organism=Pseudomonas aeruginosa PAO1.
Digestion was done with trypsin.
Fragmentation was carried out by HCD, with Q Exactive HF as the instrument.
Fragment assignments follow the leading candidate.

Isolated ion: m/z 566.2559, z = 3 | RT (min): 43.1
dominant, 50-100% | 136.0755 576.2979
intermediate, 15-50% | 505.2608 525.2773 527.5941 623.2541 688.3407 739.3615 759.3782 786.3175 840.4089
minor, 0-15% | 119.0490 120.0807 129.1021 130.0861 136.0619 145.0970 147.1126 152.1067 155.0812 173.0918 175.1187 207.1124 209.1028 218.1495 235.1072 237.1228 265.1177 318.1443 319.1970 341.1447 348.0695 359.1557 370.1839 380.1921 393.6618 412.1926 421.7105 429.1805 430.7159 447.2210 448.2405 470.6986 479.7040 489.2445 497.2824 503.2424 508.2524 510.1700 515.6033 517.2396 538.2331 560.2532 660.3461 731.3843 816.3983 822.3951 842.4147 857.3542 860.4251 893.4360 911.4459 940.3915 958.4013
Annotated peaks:
y1 +K: 147.11
y2 +A: 218.15
y3 +T: 319.20
y4 +E: 448.24
y5 +G: 505.26
y6 +A: 576.30
y7 +Y: 739.36
y7^2: 370.18
y8 +T: 840.41
y9 +A: 911.45
b4: 510.17
b5 +L: 623.25
b6 +Y: 786.32
b6^2: 393.66
b7 +A: 857.35
b7^2: 429.18
b8 +T: 958.40
b8^2: 479.70
y1-18: 129.10
y1-17: 130.09
y8-18: 822.40
y9-18: 893.44
y9-18^2: 447.22
b4-98: 412.19
b5-98: 525.28
b6-98: 688.34
b7-98: 759.38
b7-98^2: 380.19
b8-98: 860.43
b8-18: 940.39
b8-98^2: 430.72
b8-18^2: 470.70
prec-18^3: 560.25
internal AT-28: 145.10
internal AT-18: 155.08
internal AT: 173.09
internal YA-28: 207.11
internal YA: 235.11
internal TY-28: 237.12
internal TY: 265.12
internal AGET: 359.16
immonium Y: 136.08
Candidates:
#1 S[+79.9663]RGELYATYAGETAK	99%
Formula: C70H110N19O28P
Intensity explained: 83%
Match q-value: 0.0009
Protein match: Porin D (oprD, P32722)
Location: 191-205
Protein's organism: Pseudomonas aeruginosa
Precursor neutral mass: 1695.746 Da